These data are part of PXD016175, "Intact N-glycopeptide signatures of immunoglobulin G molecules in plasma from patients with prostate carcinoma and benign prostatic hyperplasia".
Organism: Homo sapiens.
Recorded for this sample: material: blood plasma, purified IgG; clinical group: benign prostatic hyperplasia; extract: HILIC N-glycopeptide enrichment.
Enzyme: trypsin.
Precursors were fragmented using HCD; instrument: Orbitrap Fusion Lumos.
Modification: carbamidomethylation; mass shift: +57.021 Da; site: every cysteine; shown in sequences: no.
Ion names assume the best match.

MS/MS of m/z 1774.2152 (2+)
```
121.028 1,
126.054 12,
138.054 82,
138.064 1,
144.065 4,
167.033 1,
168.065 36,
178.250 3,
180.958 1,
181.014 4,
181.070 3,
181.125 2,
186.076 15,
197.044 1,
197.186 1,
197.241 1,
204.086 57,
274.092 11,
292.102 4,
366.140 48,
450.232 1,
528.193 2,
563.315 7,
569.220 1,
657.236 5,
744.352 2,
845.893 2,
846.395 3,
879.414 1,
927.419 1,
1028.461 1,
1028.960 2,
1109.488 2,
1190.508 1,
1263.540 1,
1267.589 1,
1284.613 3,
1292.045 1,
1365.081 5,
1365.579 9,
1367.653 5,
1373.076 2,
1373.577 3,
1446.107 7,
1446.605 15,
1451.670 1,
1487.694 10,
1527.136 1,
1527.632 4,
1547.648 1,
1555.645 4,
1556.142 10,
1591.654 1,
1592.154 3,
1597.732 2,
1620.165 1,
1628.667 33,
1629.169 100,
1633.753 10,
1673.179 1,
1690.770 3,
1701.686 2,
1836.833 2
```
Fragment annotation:
450.232	y4
563.315	y5 +I
879.414	y8 +NSD
138.054	oxonium HexNAc fragment
144.065	oxonium HexNAc fragment
168.065	oxonium HexNAc-2H2O
186.076	oxonium HexNAc-H2O
204.086	oxonium HexNAc
274.092	oxonium NeuAc-H2O
292.102	oxonium NeuAc
366.140	oxonium HexHexNAc
528.193	oxonium Hex2HexNAc
657.236	oxonium HexHexNAcNeuAc
744.352	Y1^2
845.893	Y2^2
1284.613	Y0
1487.694	Y1
1633.753	Y1+Fuc
1690.770	Y2
1836.833	Y2+Fuc
846.395	Y2^2+i
Candidates:
1) YKN(+2262.81)NSDISSTR (confidence 0.90)
Formula: C139H227N23O83
Precursor error: -2.6 ppm
Species: Homo sapiens
Measured neutral mass: 3546.416 Da
Order taken from the database: Y1-N3, N4-D6, S8-R11